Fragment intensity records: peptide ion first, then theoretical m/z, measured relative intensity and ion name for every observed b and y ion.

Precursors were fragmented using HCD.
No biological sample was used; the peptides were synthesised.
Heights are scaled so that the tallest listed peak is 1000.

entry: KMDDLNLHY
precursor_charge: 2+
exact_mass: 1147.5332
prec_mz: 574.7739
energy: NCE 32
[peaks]
182.081 : 95 = y1
260.143 : 84 = b2
319.140 : 1000 = y2
375.170 : 74 = b3
432.224 : 126 = y3
484.237 : 189 = b8++
490.197 : 116 = b4
546.267 : 126 = y4
603.281 : 95 = b5
659.351 : 168 = y5
717.324 : 189 = b6
774.378 : 116 = y6
830.408 : 536 = b7
889.405 : 505 = y7
967.467 : 42 = b8
1020.445 : 442 = y8

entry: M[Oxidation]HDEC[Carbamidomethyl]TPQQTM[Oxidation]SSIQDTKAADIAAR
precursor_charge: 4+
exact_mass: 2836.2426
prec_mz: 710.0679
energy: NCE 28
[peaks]
285.102 : 200 = b2
317.193 : 80 = y3
400.129 : 100 = b3
430.277 : 300 = y4
458.764 : 260 = y9++
508.184 : 80 = b8++
529.171 : 260 = b4
565.617 : 100 = y16+++
572.213 : 120 = b9++
580.307 : 160 = y11++
616.341 : 180 = y6
622.737 : 180 = b10++
636.849 : 140 = y12++
680.365 : 360 = y13++
683.341 : 560 = y19+++
687.378 : 400 = y7
689.202 : 240 = b5
723.881 : 780 = y14++
790.249 : 1000 = b6
797.399 : 720 = y15++
847.923 : 920 = y16++
911.952 : 340 = y17++
916.521 : 200 = y9
1015.361 : 260 = b8
1024.507 : 100 = y19++
1031.548 : 160 = y10
1159.607 : 140 = y11

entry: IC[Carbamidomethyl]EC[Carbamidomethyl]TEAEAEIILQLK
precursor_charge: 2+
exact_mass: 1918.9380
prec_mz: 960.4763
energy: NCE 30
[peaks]
147.113 : 160 = y1
260.197 : 430 = y2
274.122 : 950 = b2
388.255 : 380 = y3
403.165 : 660 = b3
501.340 : 930 = y4
563.195 : 220 = b4
614.424 : 530 = y5
727.508 : 370 = y6
856.550 : 420 = y7
927.587 : 620 = y8
1056.630 : 900 = y9
1127.667 : 1000 = y10
1256.710 : 660 = y11
1357.757 : 670 = y12
1517.788 : 400 = y13

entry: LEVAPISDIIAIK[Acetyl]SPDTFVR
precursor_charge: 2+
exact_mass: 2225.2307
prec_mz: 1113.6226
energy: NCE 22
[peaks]
175.119 : 40 = y1
243.134 : 30 = b2
342.202 : 150 = b3
413.239 : 190 = b4
421.256 : 40 = y3
510.292 : 20 = b5
522.303 : 30 = y4
623.376 : 120 = b6
710.408 : 150 = b7
734.383 : 520 = y6
821.415 : 1000 = y7
825.435 : 100 = b8
907.507 : 1000 = y16++
938.519 : 310 = b9
943.025 : 360 = y17++
991.521 : 960 = y8
1051.603 : 350 = b10
1104.605 : 830 = y9
1122.641 : 340 = b11
1175.642 : 610 = y10
1235.725 : 440 = b12
1288.726 : 340 = y11
1401.810 : 70 = y12
1405.830 : 390 = b13
1492.862 : 140 = b14
1516.837 : 130 = y13
1603.869 : 180 = y14
1814.006 : 300 = y16

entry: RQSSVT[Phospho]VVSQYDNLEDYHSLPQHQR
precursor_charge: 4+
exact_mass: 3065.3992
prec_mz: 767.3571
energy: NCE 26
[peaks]
175.119 : 40 = y1
303.178 : 40 = y2
419.695 : 70 = b7++
440.236 : 20 = y3
459.231 : 40 = b4
469.229 : 100 = b8++
512.745 : 60 = b9++
558.299 : 190 = b5
583.297 : 70 = y9++
638.962 : 70 = y15+++
640.810 : 70 = y10++
658.306 : 60 = b11++
665.348 : 280 = y5
681.649 : 40 = y16+++
705.331 : 340 = y11++
710.659 : 150 = y17+++
743.682 : 60 = y18+++
761.873 : 90 = y12++
778.432 : 30 = y6
818.895 : 270 = y13++
829.383 : 30 = b14++
838.382 : 410 = b7
865.464 : 120 = y7
876.408 : 660 = y14++
937.450 : 350 = b8
957.940 : 1000 = y15++
1002.523 : 50 = y8
1021.969 : 260 = y16++
1065.485 : 980 = y17++
1115.020 : 120 = y18++
1152.541 : 40 = b10
1165.586 : 60 = y9
1409.656 : 20 = y11

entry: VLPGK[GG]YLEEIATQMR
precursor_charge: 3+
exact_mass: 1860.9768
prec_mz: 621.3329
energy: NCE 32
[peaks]
175.119 : 70 = y1
213.160 : 250 = b2
217.613 : 10 = y3++
268.136 : 20 = y4++
303.655 : 20 = y5++
306.159 : 90 = y2
360.197 : 20 = y6++
434.218 : 160 = y3
535.266 : 460 = y4
606.303 : 980 = y5
719.387 : 330 = y6
748.382 : 60 = y11++
776.893 : 50 = y12++
825.419 : 1000 = y13++
844.440 : 10 = b14++
848.429 : 270 = y7
885.519 : 20 = b7
977.472 : 280 = y8
1090.556 : 220 = y9
1143.604 : 30 = b9
1253.620 : 200 = y10
1552.779 : 20 = y12

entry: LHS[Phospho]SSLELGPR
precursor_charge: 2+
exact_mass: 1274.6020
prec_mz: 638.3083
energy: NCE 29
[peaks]
175.119 : 50 = y1
251.150 : 770 = b2
272.172 : 50 = y2
329.193 : 100 = y3
418.149 : 60 = b3
442.277 : 140 = y4
571.320 : 130 = y5
581.766 : 1000 = y10++
684.404 : 80 = y6
705.297 : 30 = b6
771.436 : 120 = y7
834.339 : 80 = b7
858.468 : 310 = y8
947.423 : 50 = b8
1004.445 : 20 = b9
1025.466 : 550 = y9

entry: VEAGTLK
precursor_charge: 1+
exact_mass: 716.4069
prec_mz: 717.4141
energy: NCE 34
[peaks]
147.113 : 350 = y1
229.118 : 510 = b2
260.197 : 470 = y2
300.155 : 130 = b3
357.177 : 80 = b4
361.245 : 260 = y3
418.266 : 410 = y4
458.225 : 190 = b5
489.303 : 1000 = y5
571.309 : 80 = b6
618.346 : 230 = y6

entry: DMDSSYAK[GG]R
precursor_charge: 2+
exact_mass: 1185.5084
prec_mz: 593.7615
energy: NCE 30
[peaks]
175.119 : 480 = y1
247.075 : 1000 = b2
362.102 : 680 = b3
369.698 : 50 = y5++
417.257 : 320 = y2
449.134 : 110 = b4
470.728 : 90 = y7++
488.294 : 750 = y3
651.357 : 820 = y4
738.389 : 840 = y5
825.421 : 670 = y6
940.448 : 900 = y7

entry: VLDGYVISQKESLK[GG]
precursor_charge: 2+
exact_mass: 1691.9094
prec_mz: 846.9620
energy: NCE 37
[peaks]
213.160 : 450 = b2
261.156 : 1000 = y1
328.187 : 210 = b3
374.240 : 270 = y2
385.208 : 220 = b4
461.272 : 180 = y3
548.271 : 370 = b5
590.314 : 110 = y4
647.340 : 90 = b6
718.409 : 480 = y5
846.468 : 160 = y6
933.500 : 620 = y7
1046.584 : 410 = y8
1145.652 : 180 = y9
1232.652 : 50 = b11
1365.737 : 50 = y11
1480.764 : 60 = y12

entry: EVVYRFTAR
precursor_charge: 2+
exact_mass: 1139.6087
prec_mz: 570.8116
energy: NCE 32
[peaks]
175.119 : 1000 = y1
229.118 : 630 = b2
246.156 : 80 = y2
325.690 : 30 = y5++
328.187 : 80 = b3
347.204 : 80 = y3
407.222 : 60 = y6++
448.237 : 30 = b7++
456.756 : 60 = y7++
494.272 : 340 = y4
506.290 : 280 = y8++

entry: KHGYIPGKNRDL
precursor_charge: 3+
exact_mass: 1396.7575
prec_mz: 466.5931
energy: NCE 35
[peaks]
132.102 : 20 = y1
266.161 : 90 = b2
300.169 : 20 = b5++
323.183 : 50 = b3
351.698 : 50 = y6++
400.225 : 800 = y7++
403.230 : 40 = y3
456.767 : 40 = y8++
486.246 : 100 = b4
517.273 : 270 = y4
566.809 : 150 = y10++
599.330 : 120 = b5
635.339 : 320 = y11++
645.368 : 100 = y5
702.389 : 440 = y6
799.442 : 1000 = y7
912.526 : 60 = y8
1075.589 : 50 = y9
1132.611 : 90 = y10